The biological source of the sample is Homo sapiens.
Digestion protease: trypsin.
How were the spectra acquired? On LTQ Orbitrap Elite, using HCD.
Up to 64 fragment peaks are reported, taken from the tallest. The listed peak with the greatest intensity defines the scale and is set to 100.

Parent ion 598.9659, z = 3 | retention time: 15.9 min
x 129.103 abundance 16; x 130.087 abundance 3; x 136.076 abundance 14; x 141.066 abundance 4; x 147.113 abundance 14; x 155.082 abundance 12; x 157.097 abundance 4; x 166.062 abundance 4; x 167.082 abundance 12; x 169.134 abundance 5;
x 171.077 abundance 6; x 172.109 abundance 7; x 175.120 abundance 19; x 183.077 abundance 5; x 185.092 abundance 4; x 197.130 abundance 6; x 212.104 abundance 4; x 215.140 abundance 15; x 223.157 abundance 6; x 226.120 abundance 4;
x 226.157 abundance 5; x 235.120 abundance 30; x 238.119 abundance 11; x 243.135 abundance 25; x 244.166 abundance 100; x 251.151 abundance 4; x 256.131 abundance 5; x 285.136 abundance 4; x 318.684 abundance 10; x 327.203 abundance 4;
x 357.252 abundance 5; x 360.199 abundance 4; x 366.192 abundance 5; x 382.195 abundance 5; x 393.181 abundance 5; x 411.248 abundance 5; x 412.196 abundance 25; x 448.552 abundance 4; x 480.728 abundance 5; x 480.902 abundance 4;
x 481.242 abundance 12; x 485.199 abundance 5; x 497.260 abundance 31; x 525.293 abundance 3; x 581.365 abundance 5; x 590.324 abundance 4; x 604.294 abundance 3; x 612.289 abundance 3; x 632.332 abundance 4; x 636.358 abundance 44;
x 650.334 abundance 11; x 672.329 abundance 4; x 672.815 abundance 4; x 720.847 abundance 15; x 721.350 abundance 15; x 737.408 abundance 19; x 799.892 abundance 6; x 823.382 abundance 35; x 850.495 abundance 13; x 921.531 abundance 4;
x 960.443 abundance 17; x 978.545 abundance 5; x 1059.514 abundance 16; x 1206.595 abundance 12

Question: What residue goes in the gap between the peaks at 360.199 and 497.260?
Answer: Gap of 137.061 observed, consistent with residue mass 137.059 for histidine (H).

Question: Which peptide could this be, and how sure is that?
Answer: {"VPSAPHFVHPNDHANR": "firm"}

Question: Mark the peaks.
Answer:
a2	169.134
y1	175.120
b2	197.130
internal PSA-H2O	238.119
internal PSA	256.131
y3	360.199
y7(2+)	412.196
y8(2+)	480.728
y4	497.260
y5	612.289
y11(2+)	672.329
y12(2+)	720.847
y12(2+) isotope	721.350
y14(2+)	799.892
y7	823.382
y8	960.443
y9	1059.514
y10	1206.595

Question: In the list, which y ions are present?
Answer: y1, y3, y4, y5, y7, y8, y9, y10, y11, y12 and y14.

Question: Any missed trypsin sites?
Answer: None.

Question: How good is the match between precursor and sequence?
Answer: By calculation the m/z is 598.9643, which means an error of +2.7 ppm.

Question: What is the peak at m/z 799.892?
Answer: That peak, m/z 799.892, is y14(2+): the last 14 residues (SAPHFVHPNDHANR), charge 2+.